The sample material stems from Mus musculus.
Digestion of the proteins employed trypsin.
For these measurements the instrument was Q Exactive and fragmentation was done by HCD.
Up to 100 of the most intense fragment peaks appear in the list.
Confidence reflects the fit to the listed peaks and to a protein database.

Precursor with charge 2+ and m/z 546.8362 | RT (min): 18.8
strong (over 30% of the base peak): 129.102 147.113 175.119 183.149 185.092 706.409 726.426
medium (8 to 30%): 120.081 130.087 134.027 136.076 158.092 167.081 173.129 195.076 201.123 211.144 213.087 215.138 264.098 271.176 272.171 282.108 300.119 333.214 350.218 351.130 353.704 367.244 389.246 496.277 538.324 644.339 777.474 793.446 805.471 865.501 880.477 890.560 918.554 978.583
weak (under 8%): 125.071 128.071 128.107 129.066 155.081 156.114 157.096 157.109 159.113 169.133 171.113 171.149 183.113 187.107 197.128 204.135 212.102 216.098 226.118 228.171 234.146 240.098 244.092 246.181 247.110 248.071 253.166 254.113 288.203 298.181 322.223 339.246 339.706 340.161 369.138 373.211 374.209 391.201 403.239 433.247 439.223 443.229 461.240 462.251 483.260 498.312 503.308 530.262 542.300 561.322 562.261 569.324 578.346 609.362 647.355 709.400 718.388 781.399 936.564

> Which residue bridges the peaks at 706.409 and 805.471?
Gap of 99.062 observed, consistent with residue mass 99.068 for valine (V).

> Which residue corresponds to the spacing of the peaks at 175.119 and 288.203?
The gap equals 113.084 and corresponds to leucine or isoleucine (L/I), which has a residue mass of 113.084.

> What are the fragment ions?
175.119 (y1); 726.426 (y6); 183.149 (a2); 706.409 (b6); 211.144 (b2); 353.704 (b6++); 367.244 (b3); 805.471 (b7); 890.560 (a8); 865.501 (y7-NH3); 350.218 (b3-NH3); 538.324 (p-NH3++); 158.092 (y1-NH3); 777.474 (a7); 918.554 (b8); 978.583 (y8-NH3); 271.176 (y2-NH3); 288.203 (y2); 403.239 (b7++); 340.161 (int PNQ); 157.109 (y1-H2O); 212.102 (int PN); 498.312 (y8++); 709.400 (y6-NH3); 561.322 (b5-NH3); 433.247 (y7-NH3++); 578.346 (b5); 339.246 (a3)

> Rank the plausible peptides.
PLRPNQVIR (confidence 0.99)